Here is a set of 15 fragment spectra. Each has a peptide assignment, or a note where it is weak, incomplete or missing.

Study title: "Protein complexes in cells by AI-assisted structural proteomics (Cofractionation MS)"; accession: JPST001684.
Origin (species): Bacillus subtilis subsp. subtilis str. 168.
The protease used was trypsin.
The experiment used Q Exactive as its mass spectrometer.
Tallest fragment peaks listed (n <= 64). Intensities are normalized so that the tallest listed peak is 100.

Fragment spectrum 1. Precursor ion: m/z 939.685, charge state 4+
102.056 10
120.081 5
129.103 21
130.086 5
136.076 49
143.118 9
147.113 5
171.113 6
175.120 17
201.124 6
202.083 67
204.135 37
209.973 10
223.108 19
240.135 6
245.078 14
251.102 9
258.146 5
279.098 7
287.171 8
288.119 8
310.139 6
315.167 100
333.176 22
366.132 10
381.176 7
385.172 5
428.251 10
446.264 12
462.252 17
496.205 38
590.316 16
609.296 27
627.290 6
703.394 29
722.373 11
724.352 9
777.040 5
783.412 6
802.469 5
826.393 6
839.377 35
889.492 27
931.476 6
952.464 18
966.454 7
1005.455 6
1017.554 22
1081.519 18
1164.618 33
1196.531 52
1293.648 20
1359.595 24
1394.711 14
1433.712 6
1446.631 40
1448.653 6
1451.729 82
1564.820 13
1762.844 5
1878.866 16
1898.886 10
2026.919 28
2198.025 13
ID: EPTADLLDEKPQQSDETELGISYDEIDDYLEGK (good, 90%)
Modified residues: none
Chemical formula: C161H247N37O66
Theoretical neutral mass: 3754.7109 Da
Bonds covered: 13 of 32
Peak identities:
- a1, 102.056
- y1-H2O, 129.103
- y1-NH3, 130.086
- immonium Y, 136.076
- int. LG-CO, 143.118
- y1, 147.113
- int. LG, 171.113
- int. IS, 201.124
- y2, 204.135
- int. SY-CO, 223.108
- int. EK-H2O, 240.135
- int. DE, 245.078
- int. SY, 251.102
- int. EK, 258.146
- int. YD, 279.098
- int. TAD, 288.119
- b3-H2O, 310.139
- y3-H2O, 315.167
- y3, 333.176
- int. SYD, 366.132
- b4-H2O, 381.176
- int. PTAD, 385.172
- y4-H2O, 428.251
- y4, 446.264
- b5-H2O, 496.205
- b6-H2O, 609.296
- b6, 627.290
- b7-H2O, 722.373
- y6, 724.352
- y7, 839.377
- y8, 952.464
- b9-H2O, 966.454
- b18-NH3^2, 1005.455
- y9, 1081.519
- y10, 1196.531
- y11, 1359.595
- y12, 1446.631
- b18, 2026.919

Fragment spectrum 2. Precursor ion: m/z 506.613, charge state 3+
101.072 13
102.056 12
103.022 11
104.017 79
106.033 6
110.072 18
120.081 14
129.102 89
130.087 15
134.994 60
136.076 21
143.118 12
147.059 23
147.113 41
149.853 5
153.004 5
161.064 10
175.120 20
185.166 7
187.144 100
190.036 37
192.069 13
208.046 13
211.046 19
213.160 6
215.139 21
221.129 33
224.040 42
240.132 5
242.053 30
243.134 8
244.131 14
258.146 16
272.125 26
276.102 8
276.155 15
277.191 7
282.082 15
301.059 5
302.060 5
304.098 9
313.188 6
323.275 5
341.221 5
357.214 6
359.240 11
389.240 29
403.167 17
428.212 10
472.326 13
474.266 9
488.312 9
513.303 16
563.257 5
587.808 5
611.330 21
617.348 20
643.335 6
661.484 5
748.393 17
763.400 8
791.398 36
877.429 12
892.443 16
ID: LKDGVLTC[+71.0371]EVLEK (good, 90%)
Peak identities:
- immonium E, 102.056
- y1-H2O, 129.102
- y1-NH3, 130.087
- y1, 147.113
- y2-H2O, 258.146
- y2, 276.155
- b3, 357.214
- y3, 389.240
- y4, 488.312
- b5, 513.303
- y5, 617.348
- y6, 791.398
- y7, 892.443

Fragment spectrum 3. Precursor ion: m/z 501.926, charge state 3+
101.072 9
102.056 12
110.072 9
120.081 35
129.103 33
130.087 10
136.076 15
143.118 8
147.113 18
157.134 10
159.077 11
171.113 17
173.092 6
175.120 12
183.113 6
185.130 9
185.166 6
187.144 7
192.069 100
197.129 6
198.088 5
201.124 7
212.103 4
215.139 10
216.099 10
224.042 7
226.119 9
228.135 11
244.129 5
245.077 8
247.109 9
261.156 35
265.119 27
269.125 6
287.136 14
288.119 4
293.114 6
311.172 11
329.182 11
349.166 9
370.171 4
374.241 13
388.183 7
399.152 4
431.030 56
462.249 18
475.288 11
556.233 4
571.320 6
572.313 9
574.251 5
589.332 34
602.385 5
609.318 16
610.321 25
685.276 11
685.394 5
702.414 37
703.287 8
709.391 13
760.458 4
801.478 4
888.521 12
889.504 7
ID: TGQTADEVLNTLNK (firm, 99%)
Modified residues: none
Chemical formula: C62H106N18O25
Theoretical neutral mass: 1502.7577 Da
Bonds covered: 11 of 13
Peak identities:
- immonium Q, 101.072
- immonium E, 102.056
- y1-H2O, 129.103
- y1-NH3, 130.087
- y1, 147.113
- b2, 159.077
- y2-NH3, 244.129
- y2, 261.156
- b3-H2O, 269.125
- b3, 287.136
- int. TAD, 288.119
- int. LNT-H2O, 311.172
- int. LNT, 329.182
- b4-H2O, 370.171
- y3, 374.241
- b4, 388.183
- y4, 475.288
- b6-H2O, 556.233
- y5-H2O, 571.320
- b6, 574.251
- y5, 589.332
- y11^2, 609.318
- b7-H2O, 685.276
- y6-NH3, 685.394
- y6, 702.414
- b7, 703.287
- y7, 801.478

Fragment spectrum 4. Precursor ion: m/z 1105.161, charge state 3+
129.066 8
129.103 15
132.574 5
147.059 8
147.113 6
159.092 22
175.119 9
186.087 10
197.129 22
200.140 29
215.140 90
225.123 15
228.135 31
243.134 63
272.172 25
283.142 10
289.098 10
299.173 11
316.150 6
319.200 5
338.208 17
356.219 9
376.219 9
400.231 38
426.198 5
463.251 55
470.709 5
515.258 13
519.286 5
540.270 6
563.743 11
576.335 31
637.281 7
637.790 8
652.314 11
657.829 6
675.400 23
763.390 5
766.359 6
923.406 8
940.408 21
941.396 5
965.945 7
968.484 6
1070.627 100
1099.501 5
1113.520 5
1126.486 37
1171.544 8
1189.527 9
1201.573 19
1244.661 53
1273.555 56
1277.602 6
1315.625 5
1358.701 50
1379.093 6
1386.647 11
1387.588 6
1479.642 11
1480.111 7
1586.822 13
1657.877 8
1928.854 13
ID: EILSDWQTGM[+15.9949]HAGGGWNALFWC[+71.0371]NHDQPR (good, 90%)
Peak identities:
- int. AG, 129.066
- immonium W, 159.092
- y1, 175.119
- int. NA, 186.087
- a2, 215.140
- b2-H2O, 225.123
- b2, 243.134
- y2, 272.172
- int. C[+71.0371]N, 289.098
- int. NAL, 299.173
- int. LSD, 316.150
- b3-H2O, 338.208
- b3, 356.219
- y3, 400.231
- y7^2, 470.709
- y4, 515.258
- b5-H2O, 540.270
- y8^2, 563.743
- y9^2, 637.281
- y5, 652.314
- y6, 766.359
- y7, 940.408
- b10-CH4SO, 1113.520
- y8, 1126.486
- y9, 1273.555
- y10, 1386.647
- y25^2, 1479.642
- y16, 1928.854

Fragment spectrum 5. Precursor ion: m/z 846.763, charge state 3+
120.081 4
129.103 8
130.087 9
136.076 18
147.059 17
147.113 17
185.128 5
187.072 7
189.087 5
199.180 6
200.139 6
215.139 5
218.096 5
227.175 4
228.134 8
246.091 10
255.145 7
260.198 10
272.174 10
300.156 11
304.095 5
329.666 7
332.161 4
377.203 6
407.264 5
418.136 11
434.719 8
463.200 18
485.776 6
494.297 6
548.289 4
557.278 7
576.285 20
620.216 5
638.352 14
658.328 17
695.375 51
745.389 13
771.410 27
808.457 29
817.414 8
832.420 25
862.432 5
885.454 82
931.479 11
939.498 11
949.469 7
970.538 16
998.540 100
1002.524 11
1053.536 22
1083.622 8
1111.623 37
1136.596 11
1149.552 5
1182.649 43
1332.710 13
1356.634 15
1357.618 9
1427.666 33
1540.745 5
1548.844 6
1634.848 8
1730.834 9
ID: RNTANTLNIIAC[+71.0371]ENMIGGSSFLK (good, 90%)
Peak identities:
- immonium F, 120.081
- y1-H2O, 129.103
- y1-NH3, 130.087
- y1, 147.113
- int. IA, 185.128
- int. II-CO, 199.180
- int. LN-CO, 200.139
- int. TL, 215.139
- int. AC[+71.0371]-CO, 218.096
- int. II, 227.175
- int. LN, 228.134
- int. AC[+71.0371], 246.091
- y2, 260.198
- int. C[+71.0371]E, 304.095
- b6^2, 329.666
- b7-H2O^2, 377.203
- y3, 407.264
- int. C[+71.0371]EN, 418.136
- b8-NH3^2, 434.719
- y4, 494.297
- b5, 557.278
- y6, 638.352
- b6, 658.328
- y7, 695.375
- b7, 771.410
- y8, 808.457
- b8, 885.454
- y9, 939.498
- a9, 970.538
- b9, 998.540
- y10, 1053.536
- a10, 1083.622
- b10, 1111.623
- b11, 1182.649
- y12, 1356.634
- y13, 1427.666
- y14, 1540.745
- b15, 1730.834

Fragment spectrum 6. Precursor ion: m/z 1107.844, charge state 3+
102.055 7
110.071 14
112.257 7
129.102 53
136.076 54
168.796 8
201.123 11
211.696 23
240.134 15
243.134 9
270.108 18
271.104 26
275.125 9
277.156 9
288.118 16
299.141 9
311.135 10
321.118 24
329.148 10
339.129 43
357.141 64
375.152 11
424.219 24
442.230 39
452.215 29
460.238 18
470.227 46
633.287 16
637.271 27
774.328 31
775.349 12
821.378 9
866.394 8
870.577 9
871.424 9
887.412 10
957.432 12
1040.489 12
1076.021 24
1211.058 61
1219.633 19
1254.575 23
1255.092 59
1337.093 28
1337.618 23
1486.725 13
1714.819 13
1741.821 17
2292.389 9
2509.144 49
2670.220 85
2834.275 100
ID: EGTSIYYSPEDEHVLDVLQQMIHHTQHD (good, 90%)
Modified residues: none
Chemical formula: C144H213N39O50S
Theoretical neutral mass: 3320.5044 Da
Bonds covered: 12 of 27
Peak identities:
- a1, 102.055
- immonium H, 110.071
- immonium Y, 136.076
- int. SI, 201.123
- b3-H2O, 270.108
- y2, 271.104
- int. HH, 275.125
- int. IY, 277.156
- b3, 288.118
- b4-H2O, 357.141
- b4, 375.152
- b5-H2O, 470.227
- b6-H2O, 633.287
- y5, 637.271
- y6, 774.328
- y7, 887.412
- y17^2, 1040.489
- y20^2, 1211.058
- y21^2, 1254.575
- y12, 1486.725
- y14, 1714.819
- y23, 2834.275

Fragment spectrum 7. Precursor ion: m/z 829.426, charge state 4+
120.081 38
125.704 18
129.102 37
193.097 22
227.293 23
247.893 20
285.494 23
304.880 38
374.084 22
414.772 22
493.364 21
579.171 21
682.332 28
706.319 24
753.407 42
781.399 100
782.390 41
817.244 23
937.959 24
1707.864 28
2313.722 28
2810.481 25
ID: RYGSAFVPMDEALAQVVIDLSNRPHLEMR (tentative, 60%)
Peak identities:
- immonium F, 120.081
- b6, 682.332
- a7, 753.407
- b7, 781.399
- y6, 782.390

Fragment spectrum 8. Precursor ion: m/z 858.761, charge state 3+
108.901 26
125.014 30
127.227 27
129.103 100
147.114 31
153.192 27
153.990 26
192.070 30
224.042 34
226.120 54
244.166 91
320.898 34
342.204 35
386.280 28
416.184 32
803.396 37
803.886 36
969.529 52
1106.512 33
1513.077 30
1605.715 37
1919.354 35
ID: DKGDVDLLIPSSVEPHDWEPTPK (tentative, 60%)
Peak identities:
- y1-H2O, 129.103
- y1, 147.114
- b2-H2O, 226.120
- y2, 244.166
- int. DLL, 342.204
- b4, 416.184
- y14^2, 803.396
- b9, 969.529
- y9, 1106.512

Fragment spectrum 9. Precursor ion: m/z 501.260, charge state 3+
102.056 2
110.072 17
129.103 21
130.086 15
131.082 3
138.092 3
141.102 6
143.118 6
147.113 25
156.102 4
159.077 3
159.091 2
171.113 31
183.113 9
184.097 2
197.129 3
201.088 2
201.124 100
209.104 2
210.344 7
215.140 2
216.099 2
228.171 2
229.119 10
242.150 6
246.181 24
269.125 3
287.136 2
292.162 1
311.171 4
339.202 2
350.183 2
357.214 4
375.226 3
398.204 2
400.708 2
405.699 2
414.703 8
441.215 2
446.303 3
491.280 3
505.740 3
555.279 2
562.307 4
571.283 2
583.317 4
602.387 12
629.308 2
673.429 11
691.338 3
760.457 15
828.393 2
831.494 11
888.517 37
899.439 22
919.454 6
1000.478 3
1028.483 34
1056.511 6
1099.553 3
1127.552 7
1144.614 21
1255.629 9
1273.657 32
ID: DLEYRIEHAEVK (firm, 99%)
Modified residues: none
Chemical formula: C66H104N18O22
Theoretical neutral mass: 1500.7573 Da
Bonds covered: 8 of 11
Peak identities:
- immonium E, 102.056
- immonium H, 110.072
- y1-H2O, 129.103
- y1-NH3, 130.086
- y1, 147.113
- int. AE, 201.088
- a2, 201.124
- int. HA, 209.104
- y2-H2O, 228.171
- b2, 229.119
- y2, 246.181
- y5^2, 292.162
- y3-H2O, 357.214
- y3, 375.226
- y8^2, 491.280
- b9-H2O^2, 555.279
- y5, 583.317
- b7, 919.454
- b8, 1056.511
- a9, 1099.553
- b9, 1127.552
- y9, 1144.614
- y10, 1273.657

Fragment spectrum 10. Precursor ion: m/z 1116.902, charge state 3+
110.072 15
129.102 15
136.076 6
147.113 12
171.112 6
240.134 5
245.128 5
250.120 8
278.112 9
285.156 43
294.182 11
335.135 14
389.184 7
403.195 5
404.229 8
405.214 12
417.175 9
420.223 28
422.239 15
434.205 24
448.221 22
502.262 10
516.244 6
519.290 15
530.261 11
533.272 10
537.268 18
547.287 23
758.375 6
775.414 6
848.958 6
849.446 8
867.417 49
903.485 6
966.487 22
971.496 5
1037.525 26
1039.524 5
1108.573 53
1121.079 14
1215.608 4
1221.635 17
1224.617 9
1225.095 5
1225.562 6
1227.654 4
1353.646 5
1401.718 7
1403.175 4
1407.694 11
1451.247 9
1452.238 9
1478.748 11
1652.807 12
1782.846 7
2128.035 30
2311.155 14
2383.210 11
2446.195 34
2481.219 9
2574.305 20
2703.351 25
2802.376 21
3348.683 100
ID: IGNYVVEKPFILGHEC[+71.0371]AGEIAAVGSSVDQFK (good, 90%)
Peak identities:
- immonium H, 110.072
- y1-H2O, 129.102
- immonium Y, 136.076
- y1, 147.113
- b2, 171.112
- int. PF, 245.128
- int. NY-CO, 250.120
- int. NY, 278.112
- b3, 285.156
- y2, 294.182
- int. GNY, 335.135
- y3-H2O, 404.229
- y3-NH3, 405.214
- a4, 420.223
- y3, 422.239
- int. GNYV, 434.205
- b4, 448.221
- int. EKPF, 502.262
- a5, 519.290
- b5-NH3, 530.261
- y4, 537.268
- b5, 547.287
- b7-NH3, 758.375
- b15^2, 848.958
- y8, 867.417
- b8, 903.485
- y9, 966.487
- b17^2, 971.496
- y10, 1037.525
- y11, 1108.573
- b20^2, 1121.079
- y12, 1221.635
- y26^2, 1401.718
- y14, 1407.694
- y27^2, 1451.247
- y15, 1478.748
- y16, 1652.807
- b19, 2128.035
- b22, 2383.210
- y23, 2446.195
- y24, 2574.305
- y25, 2703.351
- y26, 2802.376
- precursor, 3348.683

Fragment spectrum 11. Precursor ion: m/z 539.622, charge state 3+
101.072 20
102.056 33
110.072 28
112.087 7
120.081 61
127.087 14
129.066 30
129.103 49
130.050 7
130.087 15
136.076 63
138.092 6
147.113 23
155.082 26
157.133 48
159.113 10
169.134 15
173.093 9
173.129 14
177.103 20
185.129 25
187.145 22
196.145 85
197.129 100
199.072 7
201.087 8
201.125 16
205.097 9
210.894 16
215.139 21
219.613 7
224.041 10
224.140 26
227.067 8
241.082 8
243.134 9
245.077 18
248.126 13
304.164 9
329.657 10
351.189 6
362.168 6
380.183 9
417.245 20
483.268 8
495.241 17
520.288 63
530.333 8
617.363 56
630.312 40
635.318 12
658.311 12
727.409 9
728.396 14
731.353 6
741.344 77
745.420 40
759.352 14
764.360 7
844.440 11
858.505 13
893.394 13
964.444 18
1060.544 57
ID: RGHSGYTLQSILER (firm, 99%)
Modified residues: none
Chemical formula: C69H113N23O22
Theoretical neutral mass: 1615.8431 Da
Bonds covered: 10 of 13
Peak identities:
- immonium Q, 101.072
- immonium E, 102.056
- immonium H, 110.072
- immonium R-NH3, 112.087
- immonium Y, 136.076
- b4^2, 219.613
- b5^2, 248.126
- y2, 304.164
- b6^2, 329.657
- b3, 351.189
- b7^2, 380.183
- y3, 417.245
- b5, 495.241
- y4, 530.333
- y5, 617.363
- a6, 630.312
- b6, 658.311
- y6-H2O, 727.409
- y6-NH3, 728.396
- b7-H2O, 741.344
- y6, 745.420
- b7, 759.352
- y7, 858.505

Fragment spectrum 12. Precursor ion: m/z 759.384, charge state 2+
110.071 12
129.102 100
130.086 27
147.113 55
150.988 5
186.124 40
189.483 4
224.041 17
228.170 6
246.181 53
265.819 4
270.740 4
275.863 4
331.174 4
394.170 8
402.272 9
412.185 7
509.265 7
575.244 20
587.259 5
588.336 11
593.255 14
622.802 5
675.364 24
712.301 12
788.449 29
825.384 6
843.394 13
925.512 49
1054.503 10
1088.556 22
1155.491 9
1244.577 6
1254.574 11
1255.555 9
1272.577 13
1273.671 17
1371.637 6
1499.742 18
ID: EDGKYHLSGEGVVK (firm, 99%)
Modified residues: none
Chemical formula: C66H104N18O23
Theoretical neutral mass: 1516.7522 Da
Bonds covered: 10 of 13
Peak identities:
- immonium H, 110.071
- y1-H2O, 129.102
- y1-NH3, 130.086
- y1, 147.113
- int. GK, 186.124
- y2-H2O, 228.170
- y2, 246.181
- y4, 402.272
- b4-H2O, 412.185
- b5-H2O, 575.244
- b11^2, 587.259
- y6, 588.336
- b5, 593.255
- y7, 675.364
- b6-H2O, 712.301
- y8, 788.449
- b7-H2O, 825.384
- b7, 843.394
- y9, 925.512
- y10, 1088.556
- b11-H2O, 1155.491
- b12-H2O, 1254.574
- b12-NH3, 1255.555
- b12, 1272.577
- y12, 1273.671
- b13, 1371.637

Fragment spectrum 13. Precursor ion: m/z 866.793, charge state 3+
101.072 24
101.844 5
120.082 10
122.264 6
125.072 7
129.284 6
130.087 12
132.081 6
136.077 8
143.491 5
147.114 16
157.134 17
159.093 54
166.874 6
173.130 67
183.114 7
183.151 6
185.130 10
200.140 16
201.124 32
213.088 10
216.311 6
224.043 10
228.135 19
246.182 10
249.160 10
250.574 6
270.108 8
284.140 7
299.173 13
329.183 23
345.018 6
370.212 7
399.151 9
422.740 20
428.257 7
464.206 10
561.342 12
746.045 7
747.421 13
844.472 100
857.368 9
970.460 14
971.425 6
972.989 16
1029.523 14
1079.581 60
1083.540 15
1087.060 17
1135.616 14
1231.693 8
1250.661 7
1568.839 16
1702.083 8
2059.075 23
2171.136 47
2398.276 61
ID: TVQVLLIREENGSEWPWSVLSR (good, 90%)
Modified residues: none
Chemical formula: C117H184N32O35
Theoretical neutral mass: 2597.3602 Da
Bonds covered: 9 of 21
Peak identities:
- immonium Q, 101.072
- immonium W, 159.093
- a2, 173.130
- b2-H2O, 183.114
- int. VQ-CO, 200.140
- b2, 201.124
- int. VQ, 228.135
- int. WP, 284.140
- b3, 329.183
- y7^2, 422.740
- b4, 428.257
- y5, 561.342
- y6, 747.421
- y7, 844.472
- y16^2, 972.989
- y17^2, 1029.523
- y19^2, 1135.616
- b14, 1568.839
- y18, 2171.136
- y20, 2398.276

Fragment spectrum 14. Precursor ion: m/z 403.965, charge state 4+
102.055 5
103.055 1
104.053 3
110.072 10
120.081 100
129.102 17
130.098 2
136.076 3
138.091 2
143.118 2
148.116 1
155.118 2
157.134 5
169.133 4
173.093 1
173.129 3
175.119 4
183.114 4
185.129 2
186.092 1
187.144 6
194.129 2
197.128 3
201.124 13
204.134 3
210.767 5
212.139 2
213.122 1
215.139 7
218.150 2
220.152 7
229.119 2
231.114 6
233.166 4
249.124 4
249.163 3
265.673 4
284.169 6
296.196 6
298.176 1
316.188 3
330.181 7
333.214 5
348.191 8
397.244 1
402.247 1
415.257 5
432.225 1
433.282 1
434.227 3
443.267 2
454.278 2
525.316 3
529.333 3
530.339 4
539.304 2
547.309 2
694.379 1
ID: KTAMEVEADIAGIHK (good, 90%)
Modified residues: none
Chemical formula: C69H117N19O23S
Theoretical neutral mass: 1611.8290 Da
Bonds covered: 4 of 14
Peak identities:
- immonium E, 102.055
- immonium M, 104.053
- immonium H, 110.072
- y1-H2O, 129.102
- b2-H2O, 212.139
- b2-NH3, 213.122
- y2, 284.169
- b4, 432.225
- y4, 454.278
- y5, 525.316

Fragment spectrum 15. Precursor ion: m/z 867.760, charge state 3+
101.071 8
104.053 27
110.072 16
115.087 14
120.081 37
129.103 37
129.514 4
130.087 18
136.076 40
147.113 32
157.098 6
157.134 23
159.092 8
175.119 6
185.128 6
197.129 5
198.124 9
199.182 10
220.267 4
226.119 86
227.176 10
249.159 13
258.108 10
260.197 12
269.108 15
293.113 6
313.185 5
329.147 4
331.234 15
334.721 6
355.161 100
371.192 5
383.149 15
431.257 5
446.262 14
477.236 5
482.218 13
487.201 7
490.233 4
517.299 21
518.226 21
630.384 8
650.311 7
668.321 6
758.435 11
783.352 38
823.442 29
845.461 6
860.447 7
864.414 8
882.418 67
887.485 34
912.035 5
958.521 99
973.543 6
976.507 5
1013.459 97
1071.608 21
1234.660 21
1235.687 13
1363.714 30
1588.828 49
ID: MHNVSVDVMPQEYIAEQLADALK (firm, 99%)
Modified residues: none
Chemical formula: C113H181N29O37S2
Theoretical neutral mass: 2600.2615 Da
Bonds covered: 19 of 22
Peak identities:
- immonium Q, 101.071
- immonium M, 104.053
- immonium H, 110.072
- y1-H2O, 129.103
- y1-NH3, 130.087
- immonium Y, 136.076
- y1, 147.113
- int. IA-CO, 157.134
- int. IA, 185.128
- int. PQ-CO, 198.124
- int. PQ, 226.119
- int. QE, 258.108
- y2, 260.197
- b2, 269.108
- int. EY, 293.113
- int. QLA, 313.185
- int. AEQ, 329.147
- y3, 331.234
- a3, 355.161
- int. EQL, 371.192
- b3, 383.149
- y4, 446.262
- int. EYIA, 477.236
- b4, 482.218
- y5, 517.299
- int. PQEY, 518.226
- y6, 630.384
- b6-H2O, 650.311
- b6, 668.321
- y7, 758.435
- b7, 783.352
- y15^2, 860.447
- b8-H2O, 864.414
- b8, 882.418
- y8, 887.485
- y9, 958.521
- b9, 1013.459
- y10, 1071.608
- y11, 1234.660
- y12, 1363.714
- y14, 1588.828